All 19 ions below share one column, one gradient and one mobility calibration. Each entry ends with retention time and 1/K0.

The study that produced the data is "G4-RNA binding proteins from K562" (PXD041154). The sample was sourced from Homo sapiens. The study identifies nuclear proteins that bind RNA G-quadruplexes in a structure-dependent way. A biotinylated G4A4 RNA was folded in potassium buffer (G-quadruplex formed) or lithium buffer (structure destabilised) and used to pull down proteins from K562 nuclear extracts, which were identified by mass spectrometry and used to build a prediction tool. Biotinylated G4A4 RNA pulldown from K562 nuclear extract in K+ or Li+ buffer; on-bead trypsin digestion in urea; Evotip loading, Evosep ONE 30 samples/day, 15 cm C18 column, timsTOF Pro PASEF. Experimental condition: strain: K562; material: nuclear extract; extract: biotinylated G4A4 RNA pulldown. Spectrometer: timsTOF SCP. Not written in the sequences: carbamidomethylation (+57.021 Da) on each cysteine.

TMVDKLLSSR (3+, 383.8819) RT 23.8 min; 1/K0 = 0.717
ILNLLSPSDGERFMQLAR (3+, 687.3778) RT 37.9 min; 1/K0 = 0.940
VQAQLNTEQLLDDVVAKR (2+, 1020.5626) RT 34.2 min; 1/K0 = 1.227
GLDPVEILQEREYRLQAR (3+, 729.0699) RT 30.2 min; 1/K0 = 0.954
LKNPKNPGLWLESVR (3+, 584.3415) RT 24.1 min; 1/K0 = 0.771
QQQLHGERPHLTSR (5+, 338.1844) RT 8.7 min; 1/K0 = 0.666
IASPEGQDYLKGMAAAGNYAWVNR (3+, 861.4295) RT 32.9 min; 1/K0 = 1.003
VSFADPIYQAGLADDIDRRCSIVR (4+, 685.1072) RT 31.4 min; 1/K0 = 0.922
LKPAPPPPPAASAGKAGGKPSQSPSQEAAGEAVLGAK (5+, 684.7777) RT 16.6 min; 1/K0 = 0.996
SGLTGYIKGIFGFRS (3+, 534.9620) RT 39.7 min; 1/K0 = 0.816
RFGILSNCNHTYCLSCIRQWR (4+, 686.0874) RT 27.1 min; 1/K0 = 0.945
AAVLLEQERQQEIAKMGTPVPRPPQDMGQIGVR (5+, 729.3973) RT 26.8 min; 1/K0 = 1.005
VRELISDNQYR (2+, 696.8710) RT 16.1 min; 1/K0 = 0.971
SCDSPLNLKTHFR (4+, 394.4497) RT 18.9 min; 1/K0 = 0.712
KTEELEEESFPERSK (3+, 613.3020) RT 14.9 min; 1/K0 = 0.879
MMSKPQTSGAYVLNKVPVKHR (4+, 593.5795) RT 16.1 min; 1/K0 = 0.897
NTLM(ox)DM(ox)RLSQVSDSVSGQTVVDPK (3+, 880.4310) RT 22.6 min; 1/K0 = 1.098
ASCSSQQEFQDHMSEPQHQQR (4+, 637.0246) RT 14.0 min; 1/K0 = 0.892
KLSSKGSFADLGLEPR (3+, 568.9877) RT 21.6 min; 1/K0 = 0.842